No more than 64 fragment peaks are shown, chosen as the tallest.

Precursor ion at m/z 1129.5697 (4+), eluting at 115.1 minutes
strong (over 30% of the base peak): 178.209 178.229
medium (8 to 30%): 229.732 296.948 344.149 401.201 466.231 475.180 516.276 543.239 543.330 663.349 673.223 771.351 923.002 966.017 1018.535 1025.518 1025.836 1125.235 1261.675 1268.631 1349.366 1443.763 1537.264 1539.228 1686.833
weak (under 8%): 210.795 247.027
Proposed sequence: unknown

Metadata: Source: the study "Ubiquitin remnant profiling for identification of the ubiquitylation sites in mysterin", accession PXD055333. Organism: Homo sapiens. Conditions of this sample: strain: HEK293T; material: cells; genotype: mysterin wild type overexpression; extract: K-ε-GG ubiquitin remnant peptide enrichment. Digestion protease: trypsin. Precursors were fragmented using HCD; instrument: Orbitrap Fusion Lumos.